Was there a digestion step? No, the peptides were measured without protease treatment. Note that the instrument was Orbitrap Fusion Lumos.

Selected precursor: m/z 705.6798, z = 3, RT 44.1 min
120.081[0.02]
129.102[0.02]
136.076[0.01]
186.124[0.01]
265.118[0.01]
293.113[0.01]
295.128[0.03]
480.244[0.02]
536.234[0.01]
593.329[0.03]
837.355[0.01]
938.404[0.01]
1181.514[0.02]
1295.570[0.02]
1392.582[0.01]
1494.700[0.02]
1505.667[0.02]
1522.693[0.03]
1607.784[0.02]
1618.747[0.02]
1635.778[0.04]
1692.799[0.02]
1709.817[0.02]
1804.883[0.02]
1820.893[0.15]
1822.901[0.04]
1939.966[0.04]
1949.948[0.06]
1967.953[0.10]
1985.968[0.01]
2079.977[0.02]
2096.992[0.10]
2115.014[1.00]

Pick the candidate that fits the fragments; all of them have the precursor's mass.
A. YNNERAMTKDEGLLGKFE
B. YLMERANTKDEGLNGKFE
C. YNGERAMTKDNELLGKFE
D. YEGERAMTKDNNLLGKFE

D, which is YEGERAMTKDNNLLGKFE. Matching the b and y ions to the spectrum gives 8 for A, 6 for B, 8 for C and 14 for D.

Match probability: 0.99
Annotation:
m/z 120.081: F immonium
m/z 136.076: Y immonium
m/z 265.118: a2
m/z 293.113: b2
m/z 295.128: y2
m/z 480.244: y4
m/z 593.329: y5
m/z 837.355: b7
m/z 938.404: b8
m/z 1181.514: b10
m/z 1295.570: b11
m/z 1392.582: b12-NH3
m/z 1494.700: a13
m/z 1505.667: b13-NH3
m/z 1522.693: b13
m/z 1607.784: a14
m/z 1618.747: b14-NH3
m/z 1635.778: b14
m/z 1692.799: b15
m/z 1804.883: y16-H2O
m/z 1820.893: b16
m/z 1822.901: y16
m/z 1939.966: a17
m/z 1949.948: b17-H2O
m/z 1967.953: b17
m/z 2115.014: p